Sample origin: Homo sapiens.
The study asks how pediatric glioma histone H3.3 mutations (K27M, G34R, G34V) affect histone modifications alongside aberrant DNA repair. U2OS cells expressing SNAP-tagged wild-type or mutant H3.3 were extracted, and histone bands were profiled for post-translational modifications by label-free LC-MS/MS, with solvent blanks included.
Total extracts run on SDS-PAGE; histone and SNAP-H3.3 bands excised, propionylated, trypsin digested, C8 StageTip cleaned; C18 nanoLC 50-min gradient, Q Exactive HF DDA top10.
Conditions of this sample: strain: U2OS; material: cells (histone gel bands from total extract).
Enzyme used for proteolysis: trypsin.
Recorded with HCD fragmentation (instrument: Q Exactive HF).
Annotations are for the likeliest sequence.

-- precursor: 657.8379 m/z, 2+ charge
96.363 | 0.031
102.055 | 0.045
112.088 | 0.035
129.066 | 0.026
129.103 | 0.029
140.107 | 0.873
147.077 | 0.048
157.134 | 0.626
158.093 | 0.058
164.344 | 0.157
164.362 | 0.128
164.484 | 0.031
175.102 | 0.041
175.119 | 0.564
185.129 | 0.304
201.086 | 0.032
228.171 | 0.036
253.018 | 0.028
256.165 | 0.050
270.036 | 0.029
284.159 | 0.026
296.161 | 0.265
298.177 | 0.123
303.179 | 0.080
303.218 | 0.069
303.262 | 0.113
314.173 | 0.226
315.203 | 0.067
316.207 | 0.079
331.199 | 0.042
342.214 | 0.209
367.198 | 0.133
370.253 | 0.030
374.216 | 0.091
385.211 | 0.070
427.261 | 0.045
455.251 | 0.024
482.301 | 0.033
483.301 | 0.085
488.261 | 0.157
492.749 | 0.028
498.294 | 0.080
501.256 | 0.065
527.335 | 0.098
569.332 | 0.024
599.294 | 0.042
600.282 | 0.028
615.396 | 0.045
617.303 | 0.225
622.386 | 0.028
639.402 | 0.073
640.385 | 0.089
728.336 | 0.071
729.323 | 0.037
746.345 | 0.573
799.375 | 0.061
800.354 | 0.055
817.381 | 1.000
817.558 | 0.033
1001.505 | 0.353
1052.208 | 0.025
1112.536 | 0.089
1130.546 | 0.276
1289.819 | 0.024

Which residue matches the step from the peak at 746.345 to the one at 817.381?
A difference of 71.036 is observed; it matches alanine (A), residue mass 71.037.

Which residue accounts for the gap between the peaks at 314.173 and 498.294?
Measured gap 184.121 versus residue mass 184.121: a match to lysine (K) with propionylation.

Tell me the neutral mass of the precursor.
It is 1313.661 Da, since (m/z − 1.00728) × 2 gives that value.

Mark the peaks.
102.06 [immonium E] | 112.09 [immonium R-NH3] | 157.13 [a2+] | 158.09 [y1-NH3+] | 175.12 [y1+] | 185.13 [b2+] | 201.09 [internal AE] | 228.17 [internal K(+56.03)A-CO] | 256.17 [internal K(+56.03)A] | 296.16 [b3-H2O+] | 303.18 [y2+] | 314.17 [b3+] | 367.20 [internal EK(+56.03)A-H2O] | 374.22 [y3+] | 385.21 [internal EK(+56.03)A] | 488.26 [y4+] | 498.29 [b4+] | 501.26 [y8++] | 569.33 [b5+] | 599.29 [y5-H2O+] | 600.28 [y5-NH3+] | 617.30 [y5+] | 728.34 [y6-H2O+] | 729.32 [y6-NH3+] | 746.35 [y6+] | 799.38 [y7-H2O+] | 800.35 [y7-NH3+] | 817.38 [y7+] | 1001.51 [y8+] | 1112.54 [y9-H2O+] | 1130.55 [y9+]

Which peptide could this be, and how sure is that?
ALEK(+56.03)AEENAQR (prob. 0.90)

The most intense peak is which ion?
For m/z 817.381, the assignment is y7+: the last 7 residues (AEENAQR), charge 1+.